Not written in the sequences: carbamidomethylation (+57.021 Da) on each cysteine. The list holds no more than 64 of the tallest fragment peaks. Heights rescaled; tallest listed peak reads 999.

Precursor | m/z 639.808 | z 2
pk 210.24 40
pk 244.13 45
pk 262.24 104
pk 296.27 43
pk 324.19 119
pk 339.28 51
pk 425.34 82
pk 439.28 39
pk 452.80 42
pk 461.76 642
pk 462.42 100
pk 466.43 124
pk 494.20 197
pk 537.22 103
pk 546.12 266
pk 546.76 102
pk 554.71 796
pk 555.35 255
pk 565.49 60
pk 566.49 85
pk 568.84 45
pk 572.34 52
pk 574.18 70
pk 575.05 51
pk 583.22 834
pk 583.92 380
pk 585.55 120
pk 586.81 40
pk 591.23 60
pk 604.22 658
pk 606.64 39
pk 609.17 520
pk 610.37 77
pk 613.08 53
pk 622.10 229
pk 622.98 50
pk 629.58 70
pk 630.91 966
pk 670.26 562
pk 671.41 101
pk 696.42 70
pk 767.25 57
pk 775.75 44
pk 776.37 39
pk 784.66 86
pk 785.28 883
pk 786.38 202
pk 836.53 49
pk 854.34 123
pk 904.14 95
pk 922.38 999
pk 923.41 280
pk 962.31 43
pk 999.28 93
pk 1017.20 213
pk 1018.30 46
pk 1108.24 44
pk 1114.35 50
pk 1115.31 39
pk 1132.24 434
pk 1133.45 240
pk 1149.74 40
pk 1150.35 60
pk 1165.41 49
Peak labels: y2 +DK (262.24), y3 +Y (425.34), y5 +GT (583.22), y6 +S (670.26), y7 +D (785.28), y8 +H (922.38), y8^2 (461.76), y9^2 +W (554.71), y10 +G (1165.41), b4 (494.20), b5 +D (609.17), b8 +SGT (854.34), y2-H2O (244.13), y7-H2O (767.25), b3-H2O (339.28), b5-H2O (591.23), b10-H2O (1114.35), precursor-H2O^2 (630.91), b5 iso1 (610.37), y6 iso1 (671.41), y7 iso1 (786.38), y8 iso1 (923.41), b10-H2O iso1 (1115.31)
Candidate sequences:
1. LGWHDSGTYDK (confidence 0.99)
Modified residues: none | Formula: C57H79N15O19 | Matched intensity: 62% | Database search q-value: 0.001 | Measured neutral mass: 1277.601 Da | Residues the ladder does not order: G7-T8, D10-K11

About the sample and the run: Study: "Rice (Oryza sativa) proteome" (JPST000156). The sample is from Oryza sativa. Recorded for this sample: material: undifferentiated cultured cells; extract: tryptic digest; fraction: SCX fraction 5. Protein cleavage by trypsin. Data were collected on LTQ Orbitrap. Fragment tolerance: 0.5 m/z.